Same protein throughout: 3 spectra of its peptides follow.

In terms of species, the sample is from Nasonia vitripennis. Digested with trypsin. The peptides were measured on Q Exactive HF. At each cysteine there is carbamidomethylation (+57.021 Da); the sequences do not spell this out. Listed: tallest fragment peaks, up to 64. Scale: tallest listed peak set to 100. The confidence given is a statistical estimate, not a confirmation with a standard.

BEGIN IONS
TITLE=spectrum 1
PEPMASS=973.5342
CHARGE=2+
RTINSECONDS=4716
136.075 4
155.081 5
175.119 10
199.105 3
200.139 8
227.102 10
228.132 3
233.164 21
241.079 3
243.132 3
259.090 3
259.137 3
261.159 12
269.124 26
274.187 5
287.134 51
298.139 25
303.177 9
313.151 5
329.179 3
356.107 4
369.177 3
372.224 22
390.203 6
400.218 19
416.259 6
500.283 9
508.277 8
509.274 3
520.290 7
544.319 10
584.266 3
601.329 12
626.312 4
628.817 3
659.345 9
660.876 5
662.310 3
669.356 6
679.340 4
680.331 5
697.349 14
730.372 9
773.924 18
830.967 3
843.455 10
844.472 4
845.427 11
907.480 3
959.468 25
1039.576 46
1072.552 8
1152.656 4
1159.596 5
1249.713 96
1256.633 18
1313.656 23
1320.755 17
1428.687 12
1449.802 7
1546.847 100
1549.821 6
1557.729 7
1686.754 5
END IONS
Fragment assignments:
b2-H2O+	155.081
y1+	175.119
int TP	199.105
int NL-CO	200.139
int PE	227.102
int NL	228.132
int IE	243.132
a3+	259.137
b3-H2O+	269.124
y2+	274.187
b3+	287.134
int PEA	298.139
int TNL	329.179
a4+	372.224
b4+	400.218
y4+	500.283
int PEAPL	508.277
y9++	520.290
y5+	601.329
b6+	626.312
y12++	660.876
a7+	669.356
b7-H2O+	679.340
b7+	697.349
y6+	730.372
y14++	773.924
y7+	843.455
b9+	907.480
y9+	1039.576
y10+	1152.656
y11+	1249.713
y12+	1320.755
y13+	1449.802
y14+	1546.847
First choice: ATNLPEAPLPVIETPEVR (near certain)
Apparently also in the isolation window: FLEEDGPSLNWDQIQR, 2+, precursor 973.97. Ions: b2+ 261.159, y2+ 303.177, b3+ 390.203, y3+ 416.259, y4+ 544.319, y5+ 659.345, y6+ 845.427, y7+ 959.468, y8+ 1072.552, y10+ 1256.633, y11+ 1313.656, y12+ 1428.687, y13+ 1557.729

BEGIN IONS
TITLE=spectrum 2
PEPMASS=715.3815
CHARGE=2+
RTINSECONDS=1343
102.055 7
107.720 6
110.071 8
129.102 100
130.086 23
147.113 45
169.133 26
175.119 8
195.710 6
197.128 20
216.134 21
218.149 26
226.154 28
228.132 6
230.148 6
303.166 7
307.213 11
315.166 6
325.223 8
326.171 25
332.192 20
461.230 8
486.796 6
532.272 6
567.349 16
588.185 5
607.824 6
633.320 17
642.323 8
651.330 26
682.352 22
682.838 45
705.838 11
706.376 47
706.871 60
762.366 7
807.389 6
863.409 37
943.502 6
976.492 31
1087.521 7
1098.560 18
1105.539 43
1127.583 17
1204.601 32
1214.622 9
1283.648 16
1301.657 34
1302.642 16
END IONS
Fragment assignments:
imm(E)	102.055
y1-H2O+	129.102
y1-NH3+	130.086
y1+	147.113
int PV-CO	169.133
int PV	197.128
y2+	218.149
b2+	226.154
b3-H2O+	307.213
y3-NH3+	315.166
b3+	325.223
int PVE	326.171
y3+	332.192
y4+	461.230
y5+	532.272
b5+	567.349
y6+	633.320
b12++	642.323
y12++	651.330
precursor-H2O++	706.376
precursor-NH3++	706.871
y7+	762.366
y8+	863.409
y9+	976.492
y10-H2O+	1087.521
b10+	1098.560
y10+	1105.539
y11+	1204.601
b12+	1283.648
y12+	1301.657
First choice: KPVELTETAENAK (near certain)

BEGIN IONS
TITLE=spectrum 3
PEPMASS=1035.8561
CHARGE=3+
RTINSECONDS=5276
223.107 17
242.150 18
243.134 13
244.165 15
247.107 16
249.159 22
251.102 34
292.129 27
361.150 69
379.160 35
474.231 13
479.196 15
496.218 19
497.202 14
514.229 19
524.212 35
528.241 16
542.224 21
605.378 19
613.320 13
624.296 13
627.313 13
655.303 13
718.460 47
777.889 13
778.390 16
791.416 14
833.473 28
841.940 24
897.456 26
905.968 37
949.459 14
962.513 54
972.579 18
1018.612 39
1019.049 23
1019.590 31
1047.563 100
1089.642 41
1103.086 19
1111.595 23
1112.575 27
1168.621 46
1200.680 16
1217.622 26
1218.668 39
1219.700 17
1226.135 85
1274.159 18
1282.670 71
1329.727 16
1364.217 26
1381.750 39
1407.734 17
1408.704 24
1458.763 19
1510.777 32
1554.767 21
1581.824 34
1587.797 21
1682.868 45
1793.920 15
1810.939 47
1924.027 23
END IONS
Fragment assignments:
int YS-CO	223.107
int IQ	242.150
int YS	251.102
b3+	292.129
b4-H2O+	361.150
b4+	379.160
a5+	514.229
b5-H2O+	524.212
b5+	542.224
y5+	605.378
a6+	627.313
b6+	655.303
y6+	718.460
y14++	791.416
y7+	833.473
y15++	841.940
y16-NH3++	897.456
y16++	905.968
y17++	962.513
y9+	1018.612
y18++	1019.049
y19++	1047.563
y10+	1089.642
y20-NH3++	1103.086
y20++	1111.595
y21++	1168.621
y11-H2O+	1200.680
y22-NH3++	1217.622
y11+	1218.668
y22++	1226.135
y23-NH3++	1274.159
y23++	1282.670
y24++	1364.217
y12+	1381.750
y25++	1407.734
y13+	1510.777
y14+	1581.824
y15+	1682.868
y16-NH3+	1793.920
y16+	1810.939
y17+	1924.027
First choice: GAYSYIDNQGLIQTAEYEAGKDLGFLIR (near certain)

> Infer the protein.
Cuticle protein 6 (A0A7M7HEC3).

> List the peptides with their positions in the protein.
GAYSYIDNQGLIQTAEYEAGKDLGFLIR (55-82), ATNLPEAPLPVIETPEVR (83-100), KPVELTETAENAK (319-331).

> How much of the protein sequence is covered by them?
Out of 483 residues, 59; that is 12%.